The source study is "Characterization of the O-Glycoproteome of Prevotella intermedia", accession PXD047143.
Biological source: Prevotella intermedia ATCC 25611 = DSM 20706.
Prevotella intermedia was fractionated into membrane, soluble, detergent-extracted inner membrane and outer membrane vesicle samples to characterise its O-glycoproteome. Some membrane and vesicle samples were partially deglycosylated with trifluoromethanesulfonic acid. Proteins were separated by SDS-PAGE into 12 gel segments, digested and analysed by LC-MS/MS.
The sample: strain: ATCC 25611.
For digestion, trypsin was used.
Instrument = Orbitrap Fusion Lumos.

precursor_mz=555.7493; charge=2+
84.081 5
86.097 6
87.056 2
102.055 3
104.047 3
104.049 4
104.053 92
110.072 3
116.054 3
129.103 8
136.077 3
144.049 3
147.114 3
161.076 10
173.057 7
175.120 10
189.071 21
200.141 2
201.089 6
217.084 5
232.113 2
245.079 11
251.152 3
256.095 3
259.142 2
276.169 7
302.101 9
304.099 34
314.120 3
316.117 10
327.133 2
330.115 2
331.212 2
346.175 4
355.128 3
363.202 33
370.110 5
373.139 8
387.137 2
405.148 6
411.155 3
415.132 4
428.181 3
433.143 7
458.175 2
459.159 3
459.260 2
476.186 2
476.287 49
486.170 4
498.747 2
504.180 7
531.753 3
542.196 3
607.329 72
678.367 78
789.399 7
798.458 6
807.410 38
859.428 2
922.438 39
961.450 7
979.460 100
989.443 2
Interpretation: MGDEAMLSTR
Confidence in the match: 99%
PTMs: none; Mass error: -0.4 ppm; Intensity explained: 88%; Backbone bonds with an ion: 9 of 9; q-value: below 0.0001; Observed mass: 1109.484 Da
Explained peaks: y1 175.12; y2 276.17; y3 363.20; y4 476.29; y5 607.33; y6 678.37; y7 807.41; y8 922.44; y9 979.46; b2 189.07; b3 304.10; b4 433.14; b5 504.18; y2-NH3 259.14; y3-NH3 346.18; y4-NH3 459.26; y7-H2O 789.40; y9-H2O 961.45; b4-H2O 415.13; b5-H2O 486.17; a2 161.08; a4 405.15; a5 476.19; int. GD 173.06; int. EA 201.09; int. DE-CO 217.08; int. DE 245.08; int. GDE 302.10; int. DEA 316.12; int. GDEA 373.14; Imm-L/I 86.10; Imm-E 102.06; Imm-M 104.05